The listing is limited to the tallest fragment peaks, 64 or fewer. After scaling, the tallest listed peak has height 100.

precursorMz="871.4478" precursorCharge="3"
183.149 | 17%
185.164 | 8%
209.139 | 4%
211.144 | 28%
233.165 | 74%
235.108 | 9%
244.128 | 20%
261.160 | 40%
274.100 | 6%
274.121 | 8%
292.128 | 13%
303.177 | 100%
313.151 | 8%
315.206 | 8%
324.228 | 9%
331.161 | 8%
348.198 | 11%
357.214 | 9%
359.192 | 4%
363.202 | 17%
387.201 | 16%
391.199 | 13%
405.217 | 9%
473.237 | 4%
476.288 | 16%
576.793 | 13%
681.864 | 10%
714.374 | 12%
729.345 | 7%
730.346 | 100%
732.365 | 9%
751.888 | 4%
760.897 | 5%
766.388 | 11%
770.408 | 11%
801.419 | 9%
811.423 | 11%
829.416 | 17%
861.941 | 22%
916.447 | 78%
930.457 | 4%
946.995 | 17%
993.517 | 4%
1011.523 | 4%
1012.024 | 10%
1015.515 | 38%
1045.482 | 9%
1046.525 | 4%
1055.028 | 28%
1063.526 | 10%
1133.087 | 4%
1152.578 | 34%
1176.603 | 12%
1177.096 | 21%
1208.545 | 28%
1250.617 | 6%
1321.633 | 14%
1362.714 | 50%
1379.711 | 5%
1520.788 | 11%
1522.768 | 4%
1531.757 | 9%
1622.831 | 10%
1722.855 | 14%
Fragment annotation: 303.177 (y2), 730.346 (y6), 829.416 (y7), 916.447 (y8), 1015.515 (y9), 1152.578 (y10), 576.793 (y10++), 1362.714 (y12), 681.864 (y12++), 1520.788 (y14), 760.897 (y14++), 811.423 (y15++), 1722.855 (y16), 861.941 (y16++), 946.995 (y18++), 1011.523 (y19++), 1055.028 (y20++), 1133.087 (y22++), 1176.603 (y23++), 261.160 (b2), 348.198 (b3), 405.217 (b4), 1250.617 (b13), 751.888 (y14-H2O++), 1046.525 (y20-NH3++), 387.201 (b4-H2O), 233.165 (a2), 183.149 (internal PI-CO), 211.144 (internal PI), 235.108 (internal FS), 244.128 (internal SGV), 274.121 (internal FSG-H2O), 292.128 (internal FSG), 313.151 (internal PNT), 331.161 (internal SGVS), 391.199 (internal FSGV), 1012.024 (y19++ 13C), 1177.096 (y23++ 13C)
Candidate: IFSGVSEGITTGTPIHVSVPNTDQR (prob. 99%)
Modifications: none; Chemical formula: C113H182N32O39; Monoisotopic mass: 2611.3242 Da; Precursor error: -1.0 ppm; Bonds covered: 16 of 24; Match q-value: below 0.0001; Source protein: Chorismate synthase (LOC100814518, I1NHF4); Location: 115-139; Residues whose order the peaks leave open: I1-F2, G8-I9, G12-T13, P14-I15, P20-D23, Q24-R25

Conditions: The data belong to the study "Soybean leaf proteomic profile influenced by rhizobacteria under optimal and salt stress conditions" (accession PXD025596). The sample is from Glycine max. Recorded for this sample: material: leaf; setting: growth chamber, vermiculite; time: 28 days after planting. The enzyme used for digestion was trypsin. Measured on Q Exactive HF.